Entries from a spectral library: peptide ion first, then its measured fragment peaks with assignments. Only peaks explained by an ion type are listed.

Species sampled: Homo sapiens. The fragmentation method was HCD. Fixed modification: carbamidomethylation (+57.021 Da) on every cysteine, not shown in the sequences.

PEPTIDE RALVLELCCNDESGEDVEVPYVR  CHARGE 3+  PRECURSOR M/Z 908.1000
129.1138	35	a1
133.0432	95	imm. C(cam)
136.0761	49	imm. Y
158.0928	81	y1-17
175.1193	804	y1
228.1459	59	b2
230.0778	34	int(ND)
243.1344	39	int(LE)
259.1407	187	y4-17^2
261.1236	60	int(PY)
274.1047	59	int(ESG)
274.1233	36	int(LC)
302.0997	60	int(GED)
321.0698	65	int(CC)
341.2300	77	b3
390.1093	63	int(CND)
440.2980	214	b4
473.1857	317	int(EDVE)
517.2775	103	y4-17
525.3880	67	a5
534.3037	999	y4
550.1387	138	int(CCND)
553.3815	216	b5
633.3725	236	y5
654.4324	80	a6
682.4247	414	b6
762.4156	267	y6
767.5181	100	a7
795.5087	300	b7
861.4813	204	y7
955.5390	165	b8
976.5076	170	y8
977.5170	176	y8 isotope
1105.5570	45	y9
1115.5715	64	b9
1162.5648	141	y10
1229.6100	39	b10
1249.6057	186	y11
1344.6488	113	b11
1473.6738	142	b12
1607.7056	48	y14
1617.7478	37	b14
Confidence in the match: 99%